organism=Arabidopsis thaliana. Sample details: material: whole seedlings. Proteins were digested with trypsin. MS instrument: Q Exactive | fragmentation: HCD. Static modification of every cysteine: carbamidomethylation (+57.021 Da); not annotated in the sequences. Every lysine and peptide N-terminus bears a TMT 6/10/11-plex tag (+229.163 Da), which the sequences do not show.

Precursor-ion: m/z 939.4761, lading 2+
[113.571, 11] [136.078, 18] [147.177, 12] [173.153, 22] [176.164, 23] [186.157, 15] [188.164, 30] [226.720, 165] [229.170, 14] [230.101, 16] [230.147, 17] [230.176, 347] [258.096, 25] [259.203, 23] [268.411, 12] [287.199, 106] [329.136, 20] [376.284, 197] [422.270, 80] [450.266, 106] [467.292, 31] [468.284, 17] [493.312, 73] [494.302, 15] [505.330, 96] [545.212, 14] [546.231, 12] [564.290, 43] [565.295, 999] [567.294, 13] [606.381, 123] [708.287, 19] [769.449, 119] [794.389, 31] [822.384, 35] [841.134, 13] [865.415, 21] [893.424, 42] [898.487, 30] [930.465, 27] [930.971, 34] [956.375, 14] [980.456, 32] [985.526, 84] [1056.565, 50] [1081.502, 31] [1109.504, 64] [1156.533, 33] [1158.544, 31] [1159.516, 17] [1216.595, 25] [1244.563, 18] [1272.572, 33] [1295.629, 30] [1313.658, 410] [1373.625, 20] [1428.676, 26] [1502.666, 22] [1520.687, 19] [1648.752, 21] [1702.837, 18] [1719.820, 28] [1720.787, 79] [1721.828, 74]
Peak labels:
376.284  y1+
505.330  y2+
606.381  y3+
769.449  y4+
898.487  y5+
985.526  y6+
1056.565  y7+
1216.595  y8+
1313.658  y9+
1428.676  y10+
287.199  b1+
450.266  b2+
565.295  b3+
822.384  b5+
893.424  b6+
980.456  b7+
1109.504  b8+
1272.572  b9+
1373.625  b10+
1502.666  b11+
259.203  a1+
422.270  a2+
794.389  a5+
1081.502  a8+
1244.563  a9+
930.465  p-H2O++
930.971  p-NH3++
230.101  internal-PC-CO
258.096  internal-PC
329.136  internal-PCA
545.212  internal-PCASE
708.287  internal-PCASEY
136.078  imm. Y
230.176  cleaved tag
Putative peptide: GYDPCASEYTEK (0.99)
Calculated mass: 1876.8919 Da
Cleavages seen: 11 of 11
Observed mass: 1876.938 Da
Order taken from the database: none